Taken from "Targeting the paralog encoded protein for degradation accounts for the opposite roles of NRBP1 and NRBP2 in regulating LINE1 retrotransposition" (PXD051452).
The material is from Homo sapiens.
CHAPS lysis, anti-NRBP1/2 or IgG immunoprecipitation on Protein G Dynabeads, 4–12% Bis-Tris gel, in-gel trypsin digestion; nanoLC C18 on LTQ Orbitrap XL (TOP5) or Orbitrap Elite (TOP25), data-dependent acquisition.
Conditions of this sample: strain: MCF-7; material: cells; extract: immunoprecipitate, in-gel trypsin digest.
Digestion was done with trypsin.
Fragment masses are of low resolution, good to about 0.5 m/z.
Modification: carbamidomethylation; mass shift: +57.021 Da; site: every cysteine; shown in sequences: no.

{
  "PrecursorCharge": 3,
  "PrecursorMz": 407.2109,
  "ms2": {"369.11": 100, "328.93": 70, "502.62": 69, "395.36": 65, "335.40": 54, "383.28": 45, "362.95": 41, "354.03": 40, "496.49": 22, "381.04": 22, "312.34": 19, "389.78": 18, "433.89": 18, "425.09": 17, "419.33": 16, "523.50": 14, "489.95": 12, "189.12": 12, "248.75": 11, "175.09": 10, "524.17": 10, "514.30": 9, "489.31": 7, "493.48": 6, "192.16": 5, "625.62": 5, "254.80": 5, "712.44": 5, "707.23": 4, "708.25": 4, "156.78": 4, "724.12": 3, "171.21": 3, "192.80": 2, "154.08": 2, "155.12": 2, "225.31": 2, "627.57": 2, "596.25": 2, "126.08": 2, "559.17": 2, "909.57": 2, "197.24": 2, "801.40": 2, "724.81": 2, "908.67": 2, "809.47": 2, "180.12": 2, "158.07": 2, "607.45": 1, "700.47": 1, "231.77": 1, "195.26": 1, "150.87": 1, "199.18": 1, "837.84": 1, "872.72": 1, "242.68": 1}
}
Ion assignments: 156.78 [y2++]; 175.09 [y1+]; 192.16 [y3++]; 225.31 [b2-H2O+]; 248.75 [y4++]; 254.80 [b4++]; 312.34 [y2+]; 354.03 [b6-H2O++]; 362.95 [b6++]; 383.28 [y3+]; 419.33 [b7++]; 489.31 [y8++]; 496.49 [y4+]; 514.30 [b9-H2O++]; 523.50 [b9++]; 625.62 [y5+]; 712.44 [y6+]
Match: [Delta:H(2)C(2)]-DTHKSEIAHR [unlikely]